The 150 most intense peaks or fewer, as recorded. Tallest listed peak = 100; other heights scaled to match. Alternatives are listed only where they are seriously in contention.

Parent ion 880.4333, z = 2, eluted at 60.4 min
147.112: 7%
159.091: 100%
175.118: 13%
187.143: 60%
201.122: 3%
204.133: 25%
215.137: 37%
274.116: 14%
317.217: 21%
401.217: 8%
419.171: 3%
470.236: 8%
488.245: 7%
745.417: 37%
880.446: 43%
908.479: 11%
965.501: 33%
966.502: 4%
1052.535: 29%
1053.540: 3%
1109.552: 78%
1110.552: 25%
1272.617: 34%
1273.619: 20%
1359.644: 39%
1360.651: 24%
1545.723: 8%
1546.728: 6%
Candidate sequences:
1. TIWSYGSGYGGNSLLGK 99%
Calculated mass: 1758.8577 Da
Explained intensity: 92%
Cleavages seen: 11 of 16
Residues the ladder does not order: T1-I2, G10-L14
Peaks accounted for:
imm. W	159.09
y12+	1109.55
a2+	187.14
y14+	1359.64
b2+	215.14
y8+	745.42
y13+	1272.62
y10+	965.50
y11+	1052.54
y12+ M+1	1110.55
y2+	204.13
y14+ M+1	1360.65
y3+	317.22
y13+ M+1	1273.62
int(WS)	274.12
y9+	908.48
b4-H2O+	470.24
b3+	401.22
y15+	1545.72
y1+	147.11
b4+	488.25
y15+ M+1	1546.73
y10+ M+1	966.50
int(SL)	201.12
y11+ M+1	1053.54

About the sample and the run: Shotgun palaeoproteomics of ancient human dental calculus from Mongol-era elite individuals in permafrost burials was used to detect dietary proteins, especially milk proteins from yak, horse, cattle and sheep/goat. Calculus from 11 adult individuals was analysed, one run per individual, with no experimental groups. Digest: trypsin.